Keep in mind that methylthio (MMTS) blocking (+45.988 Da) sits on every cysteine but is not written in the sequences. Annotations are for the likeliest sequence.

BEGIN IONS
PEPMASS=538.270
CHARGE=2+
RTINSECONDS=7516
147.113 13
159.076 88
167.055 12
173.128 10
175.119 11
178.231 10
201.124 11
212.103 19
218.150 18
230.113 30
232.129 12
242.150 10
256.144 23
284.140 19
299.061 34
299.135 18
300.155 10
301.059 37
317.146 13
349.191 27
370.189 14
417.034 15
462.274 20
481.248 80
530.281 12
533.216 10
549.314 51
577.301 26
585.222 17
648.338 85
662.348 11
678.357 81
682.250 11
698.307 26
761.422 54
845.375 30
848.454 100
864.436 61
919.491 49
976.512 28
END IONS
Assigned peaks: 175.12 (y1); 212.10 (b3); 481.25 (y7 2+); 549.31 (y4); 678.36 (y5); 864.44 (y6)
Potential peptides:
1) GGPWEFNLR, probability 99%
Monoisotopic mass: 1074.5247 Da | Explained intensity: 25% | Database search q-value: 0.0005 | Species: Mus musculus | Precursor neutral mass: 1074.525 Da

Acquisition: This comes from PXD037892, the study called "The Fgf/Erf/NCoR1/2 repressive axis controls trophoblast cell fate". Organism(s): Mus musculus. The study asks how Fgf/Erk signalling inhibition in mouse trophoblast stem cells turns the repressor Erf into a partner of the NCoR1/2 co-repressor complex to drive differentiation. Flag-tagged Erf or Tbl1x was pulled down from nuclear extracts of PD0325901-treated cells and interactors were identified by mass spectrometry. These two runs are Tbl1x-3xFlag pull-downs after PD treatment. Experimental condition: strain: TSGFP trophoblast stem cell line; material: trophoblast stem cells; genotype: Tbl1x-3xFlag overexpression; treatment: PD0325901; dose: 3 µM; extract: anti-FLAG co-immunoprecipitation of nuclear extract, on-bead digest; method: Orbitrap Fusion Lumos. Enzymatic digestion was performed using trypsin. Fragmentation mode: HCD.